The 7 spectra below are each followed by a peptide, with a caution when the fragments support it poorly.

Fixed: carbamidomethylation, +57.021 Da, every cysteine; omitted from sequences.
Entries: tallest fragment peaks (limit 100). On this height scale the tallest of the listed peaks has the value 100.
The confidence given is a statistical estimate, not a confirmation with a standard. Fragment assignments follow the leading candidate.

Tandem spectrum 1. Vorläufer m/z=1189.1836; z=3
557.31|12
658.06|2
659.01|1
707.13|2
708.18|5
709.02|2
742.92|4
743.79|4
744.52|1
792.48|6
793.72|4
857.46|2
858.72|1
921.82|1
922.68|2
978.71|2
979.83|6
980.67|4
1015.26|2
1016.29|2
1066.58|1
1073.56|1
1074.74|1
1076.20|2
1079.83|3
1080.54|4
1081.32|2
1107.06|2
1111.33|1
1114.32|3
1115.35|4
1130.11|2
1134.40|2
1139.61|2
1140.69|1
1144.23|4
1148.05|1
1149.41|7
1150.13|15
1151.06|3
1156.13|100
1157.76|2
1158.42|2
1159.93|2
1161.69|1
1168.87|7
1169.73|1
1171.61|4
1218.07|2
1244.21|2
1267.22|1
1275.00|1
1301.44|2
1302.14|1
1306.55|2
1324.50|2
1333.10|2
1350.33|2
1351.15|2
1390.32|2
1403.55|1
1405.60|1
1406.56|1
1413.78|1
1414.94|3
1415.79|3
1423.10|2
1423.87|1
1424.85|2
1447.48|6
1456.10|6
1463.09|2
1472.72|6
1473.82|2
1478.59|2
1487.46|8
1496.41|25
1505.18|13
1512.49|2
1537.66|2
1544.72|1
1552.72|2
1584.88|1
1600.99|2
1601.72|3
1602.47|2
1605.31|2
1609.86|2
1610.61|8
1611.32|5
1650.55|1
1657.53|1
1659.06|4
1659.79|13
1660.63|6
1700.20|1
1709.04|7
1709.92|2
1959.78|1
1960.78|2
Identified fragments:
| m/z | ion |
|---|---|
| 1156.13 | precursor-H3PO4^3 |
| 1496.41 | b27-H2O^2 |
| 1505.18 | b27^2 |
| 557.31 | y5 |
| 1456.10 | b27-H3PO4^2 |
| 1015.26 | y9 |
| 1537.66 | y28^2 |
| 1016.29 | y9 M+1 |
Peptide: QLHIEGAS(ph)LELSDDDTESKTSDVNDTQPPQSE - 0.75; QLHIEGASLELSDDDTES(ph)KTSDVNDTQPPQSE - 0.05
Too few site-determining ions to place the modification firmly.
Observed mass: 3564.529 Da

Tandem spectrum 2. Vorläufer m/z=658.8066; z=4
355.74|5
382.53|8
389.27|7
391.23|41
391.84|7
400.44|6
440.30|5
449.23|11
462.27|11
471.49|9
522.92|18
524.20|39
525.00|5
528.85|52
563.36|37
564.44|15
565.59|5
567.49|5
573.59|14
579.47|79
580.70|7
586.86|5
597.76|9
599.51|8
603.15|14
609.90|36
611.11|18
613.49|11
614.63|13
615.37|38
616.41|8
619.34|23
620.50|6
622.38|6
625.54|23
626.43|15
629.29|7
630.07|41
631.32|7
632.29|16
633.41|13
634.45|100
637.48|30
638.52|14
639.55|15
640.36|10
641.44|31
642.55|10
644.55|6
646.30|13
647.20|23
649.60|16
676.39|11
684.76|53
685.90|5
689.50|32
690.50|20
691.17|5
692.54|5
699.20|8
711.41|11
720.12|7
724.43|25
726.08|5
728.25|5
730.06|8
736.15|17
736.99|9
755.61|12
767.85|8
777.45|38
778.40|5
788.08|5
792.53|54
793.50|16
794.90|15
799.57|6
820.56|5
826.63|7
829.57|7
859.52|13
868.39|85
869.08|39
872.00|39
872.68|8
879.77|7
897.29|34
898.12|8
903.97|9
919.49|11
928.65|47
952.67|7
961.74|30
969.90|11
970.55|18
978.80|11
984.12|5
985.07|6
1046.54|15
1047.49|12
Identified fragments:
| m/z | ion |
|---|---|
| 634.45 | precursor-H3PO4^4 |
| 868.39 | y15^2 |
| 579.47 | y15^3 |
| 928.65 | b17^2 |
| 872.00 | b16^2 |
| 777.45 | y6 |
| 563.36 | y4 |
| 897.29 | b8 |
| 641.44 | y17^3 |
| 961.74 | y17^2 |
| 522.92 | y9^2 |
| 564.44 | y4 M+1 |
| 755.61 | y13^2 |
| 711.41 | b6 |
| 462.27 | y3 |
| 676.39 | y5 |
| 903.97 | y16^2 |
| 597.76 | b11^2 |
| 898.12 | b8 M+1 |
| 720.12 | y12^2 |
| 879.77 | b17-H3PO4^2 |
| 400.44 | b8-H3PO4^2 |
| 778.40 | y6 M+1 |
Peptide: RQS(ph)STADAPEAQHEPGITITEWK - 0.50; RQSS(ph)TADAPEAQHEPGITITEWK - 0.35; RQSST(ph)ADAPEAQHEPGITITEWK - 0.10
Too few site-determining ions to place the modification firmly.
Observed mass: 2631.197 Da

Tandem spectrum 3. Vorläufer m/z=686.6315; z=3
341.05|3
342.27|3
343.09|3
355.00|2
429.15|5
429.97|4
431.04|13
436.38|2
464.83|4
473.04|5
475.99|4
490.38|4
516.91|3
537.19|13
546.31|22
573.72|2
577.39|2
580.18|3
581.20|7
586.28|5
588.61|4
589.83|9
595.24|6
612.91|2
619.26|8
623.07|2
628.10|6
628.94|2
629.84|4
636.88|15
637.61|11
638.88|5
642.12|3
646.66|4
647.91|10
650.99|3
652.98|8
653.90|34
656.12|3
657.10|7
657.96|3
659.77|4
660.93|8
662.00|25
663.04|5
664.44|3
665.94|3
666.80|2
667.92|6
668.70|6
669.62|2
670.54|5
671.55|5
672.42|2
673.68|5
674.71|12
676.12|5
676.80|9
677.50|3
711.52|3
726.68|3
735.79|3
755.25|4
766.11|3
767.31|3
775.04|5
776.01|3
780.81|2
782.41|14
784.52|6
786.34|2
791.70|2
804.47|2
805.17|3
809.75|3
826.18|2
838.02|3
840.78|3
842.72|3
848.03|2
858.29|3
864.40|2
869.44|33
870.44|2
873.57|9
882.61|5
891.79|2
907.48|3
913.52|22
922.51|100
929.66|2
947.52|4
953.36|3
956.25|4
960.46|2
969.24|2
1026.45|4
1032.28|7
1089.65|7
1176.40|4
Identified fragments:
| m/z | ion |
|---|---|
| 922.51 | y15^2 |
| 653.90 | precursor-H3PO4^3 |
| 869.44 | y7 |
| 913.52 | y15-H2O^2 |
| 546.31 | b10-H3PO4^2 |
| 782.41 | y6 |
| 637.61 | y11-H2O^2 or y11-NH3^2 |
| 589.83 | b11-H3PO4^2 |
| 873.57 | y15-H3PO4^2 |
| 652.98 | y16^3 |
| 619.26 | y5 |
| 1089.65 | y9 |
| 490.38 | y4 |
| 464.83 | b9-H3PO4^2 |
| 1026.45 | b9 |
| 735.79 | b13-H3PO4^2 |
| 907.48 | b16-H3PO4^2 |
| 436.38 | b8-H3PO4^2 |
| 870.44 | y7 M+1 |
| 786.34 | b14-H3PO4^2 |
Peptide: TIKS(ph)PCDSGYSYETIEK - 0.98
PTMs: phosphorylation on S4; Observed mass: 2056.873 Da

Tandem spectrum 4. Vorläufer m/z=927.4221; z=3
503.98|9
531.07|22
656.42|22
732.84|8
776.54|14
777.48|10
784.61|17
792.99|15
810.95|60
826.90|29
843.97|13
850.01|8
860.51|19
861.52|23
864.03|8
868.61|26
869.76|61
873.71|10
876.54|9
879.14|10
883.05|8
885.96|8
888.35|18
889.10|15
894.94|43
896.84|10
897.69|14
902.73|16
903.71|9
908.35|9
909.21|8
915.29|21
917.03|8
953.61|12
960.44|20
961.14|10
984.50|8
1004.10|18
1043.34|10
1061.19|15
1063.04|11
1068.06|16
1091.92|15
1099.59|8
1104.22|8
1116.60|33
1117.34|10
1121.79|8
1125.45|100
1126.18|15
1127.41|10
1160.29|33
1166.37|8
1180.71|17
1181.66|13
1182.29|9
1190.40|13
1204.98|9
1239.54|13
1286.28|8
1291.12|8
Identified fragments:
| m/z | ion |
|---|---|
| 1125.45 | y21^2 |
| 869.76 | y24^3 |
| 810.95 | y15^2 |
| 894.94 | precursor-H3PO4^3 |
| 1160.29 | b10 or b21^2 |
| 1116.60 | y21-H2O^2 |
| 826.90 | y23^3 |
| 656.42 | y6 |
| 531.07 | b4 |
| 960.44 | y18^2 |
| 860.51 | y16^2 |
| 1004.10 | y19^2 |
| 1068.06 | y20^2 |
| 1061.19 | b9 |
| 1239.54 | y23^2 |
| 1190.40 | y11-H3PO4 or y23-H3PO4^2 |
| 1063.04 | b19^2 |
| 1043.34 | b9-H2O |
| 1182.29 | y22^2 |
| 917.03 | y17^2 |
Peptide: (ac)-MEDIDQSSLVSSSADS(ph)PPRPPPAFK - 0.55; (ac)-MEDIDQSSLVS(ph)SSADSPPRPPPAFK - 0.15; (ac)-MEDIDQSSLVSSS(ph)ADSPPRPPPAFK - 0.15; (ac)-MEDIDQSSLVSS(ph)SADSPPRPPPAFK - 0.10
Too few site-determining ions to place the modification firmly.
Observed mass: 2779.244 Da

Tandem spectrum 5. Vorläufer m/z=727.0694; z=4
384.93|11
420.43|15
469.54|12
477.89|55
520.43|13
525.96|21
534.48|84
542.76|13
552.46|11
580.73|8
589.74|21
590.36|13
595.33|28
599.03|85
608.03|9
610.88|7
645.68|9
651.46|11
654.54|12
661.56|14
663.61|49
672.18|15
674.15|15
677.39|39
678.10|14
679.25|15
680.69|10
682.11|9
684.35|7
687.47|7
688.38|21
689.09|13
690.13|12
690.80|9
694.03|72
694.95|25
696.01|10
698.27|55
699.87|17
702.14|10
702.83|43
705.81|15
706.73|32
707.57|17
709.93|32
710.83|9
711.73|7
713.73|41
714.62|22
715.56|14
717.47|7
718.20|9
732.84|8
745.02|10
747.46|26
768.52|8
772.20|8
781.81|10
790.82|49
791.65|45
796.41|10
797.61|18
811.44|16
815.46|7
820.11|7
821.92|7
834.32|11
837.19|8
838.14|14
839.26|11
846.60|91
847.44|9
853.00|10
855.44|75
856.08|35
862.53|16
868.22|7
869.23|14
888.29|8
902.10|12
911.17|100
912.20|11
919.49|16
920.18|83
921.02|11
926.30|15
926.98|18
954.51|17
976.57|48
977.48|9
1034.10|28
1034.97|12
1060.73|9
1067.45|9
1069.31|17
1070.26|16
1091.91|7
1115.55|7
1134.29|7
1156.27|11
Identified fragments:
| m/z | ion |
|---|---|
| 599.03 | b11^2 |
| 534.48 | b10^2 |
| 920.18 | y15^2 |
| 855.44 | y14^2 |
| 477.89 | b9^2 |
| 663.61 | b12^2 |
| 790.82 | y13^2 |
| 976.57 | y16^2 |
| 702.83 | precursor-H3PO4^4 |
| 713.73 | y18^3 |
| 706.73 | b13^2 |
| 595.33 | y5 |
| 1034.10 | y17^2 |
| 747.46 | y12^2 |
| 954.51 | b9 |
| 902.10 | b16^2 |
| 384.93 | b7^2 |
| 1156.27 | b20^2 |
| 552.46 | b5 or y9^2 |
| 1067.45 | b10 |
| 837.19 | y7 or b15^2 |
| 768.52 | b7 |
Peptide: KTAHNSEADLEESFNEHELEPSS(ph)PK - 0.80; KTAHNSEADLEESFNEHELEPS(ph)SPK - 0.20
Too few site-determining ions to place the modification firmly.
Observed mass: 2904.248 Da

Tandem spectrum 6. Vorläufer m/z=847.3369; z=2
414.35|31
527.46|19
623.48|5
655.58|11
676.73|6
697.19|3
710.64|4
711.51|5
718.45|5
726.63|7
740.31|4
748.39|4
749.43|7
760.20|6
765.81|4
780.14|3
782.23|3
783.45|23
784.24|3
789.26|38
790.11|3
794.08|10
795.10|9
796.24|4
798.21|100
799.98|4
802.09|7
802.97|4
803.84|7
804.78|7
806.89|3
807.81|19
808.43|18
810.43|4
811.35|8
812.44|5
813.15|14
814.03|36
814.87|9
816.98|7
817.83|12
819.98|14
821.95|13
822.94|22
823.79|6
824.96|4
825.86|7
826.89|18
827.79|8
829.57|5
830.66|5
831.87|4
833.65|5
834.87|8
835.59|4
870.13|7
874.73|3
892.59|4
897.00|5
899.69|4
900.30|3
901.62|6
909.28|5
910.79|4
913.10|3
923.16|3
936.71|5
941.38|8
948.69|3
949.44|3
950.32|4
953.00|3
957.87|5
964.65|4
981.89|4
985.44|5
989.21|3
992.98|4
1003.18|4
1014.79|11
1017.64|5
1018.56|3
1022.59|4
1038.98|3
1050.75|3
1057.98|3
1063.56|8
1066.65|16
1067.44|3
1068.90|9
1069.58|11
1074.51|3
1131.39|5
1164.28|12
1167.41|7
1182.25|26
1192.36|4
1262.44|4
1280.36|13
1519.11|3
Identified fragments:
| m/z | ion |
|---|---|
| 414.35 | y4 |
| 783.45 | y8 |
| 527.46 | y5 |
| 813.15 | b7-H3PO4 |
| 1280.36 | b11 |
| 1069.58 | b10-H3PO4 |
| 655.58 | y6 |
| 941.38 | b9-H3PO4 |
| 1063.56 | y10 |
| 1167.41 | b10 |
| 726.63 | y7 |
| 1262.44 | b11-H2O |
| 950.32 | b8-H2O |
| 780.14 | b6-H2O |
Peptide: SSS(ph)CES(ph)LGAQLPAAR - 0.80; S(ph)SSCES(ph)LGAQLPAAR - 0.10; SS(ph)SCES(ph)LGAQLPAAR - 0.10
Too few site-determining ions to place the modification firmly.
Observed mass: 1692.659 Da

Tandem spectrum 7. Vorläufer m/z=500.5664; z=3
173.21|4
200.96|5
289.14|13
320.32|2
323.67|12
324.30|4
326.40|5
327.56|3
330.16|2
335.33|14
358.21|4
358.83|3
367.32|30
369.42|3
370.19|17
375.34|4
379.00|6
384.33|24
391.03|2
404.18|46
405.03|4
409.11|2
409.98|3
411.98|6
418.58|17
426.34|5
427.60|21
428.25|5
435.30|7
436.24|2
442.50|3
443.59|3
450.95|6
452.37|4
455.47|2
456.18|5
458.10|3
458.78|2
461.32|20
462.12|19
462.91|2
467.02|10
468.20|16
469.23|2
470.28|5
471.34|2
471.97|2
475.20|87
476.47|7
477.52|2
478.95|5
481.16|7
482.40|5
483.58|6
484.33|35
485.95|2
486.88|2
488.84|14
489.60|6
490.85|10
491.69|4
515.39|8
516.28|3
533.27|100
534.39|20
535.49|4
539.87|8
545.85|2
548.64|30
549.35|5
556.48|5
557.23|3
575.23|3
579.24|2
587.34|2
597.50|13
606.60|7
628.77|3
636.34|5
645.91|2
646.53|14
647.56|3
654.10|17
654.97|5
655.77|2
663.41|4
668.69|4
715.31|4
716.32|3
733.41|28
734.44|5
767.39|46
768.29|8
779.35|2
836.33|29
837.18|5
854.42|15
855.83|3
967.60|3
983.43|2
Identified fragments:
| m/z | ion |
|---|---|
| 533.27 | y4 |
| 475.20 | b9-H2O^2 |
| 404.18 | y3 |
| 767.39 | b7 |
| 484.33 | b9^2 |
| 367.32 | y6^2 |
| 548.64 | b10^2 |
| 733.41 | y6 |
| 384.33 | b7^2 |
| 427.60 | b8^2 |
| 534.39 | y4 M+1 |
| 468.20 | precursor-H3PO4^3 |
| 854.42 | b8 |
| 335.33 | b7-H3PO4^2 |
| 289.14 | y2 |
| 597.50 | b11-H2O^2 |
| 323.67 | y5^2 |
| 768.29 | b7 M+1 |
| 435.30 | b9-H3PO4^2 |
| 734.44 | y6 M+1 |
| 405.03 | y3 M+1 |
| 452.37 | y8^2 |
| 557.23 | b11-H3PO4^2 |
| 628.77 | y11^2 |
| 967.60 | b9 |
Peptide: RSS(ph)VSGISLEDNR - 0.50; RS(ph)SVSGISLEDNR - 0.25; RSSVS(ph)GISLEDNR - 0.25
Too few site-determining ions to place the modification firmly.
Observed mass: 1498.677 Da

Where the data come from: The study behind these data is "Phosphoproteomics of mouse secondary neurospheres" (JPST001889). Derived from Mus musculus. The peptides come from proteins digested with trypsin. Recorded on LTQ Orbitrap. MS2 resolution: low (0.5 m/z tolerance).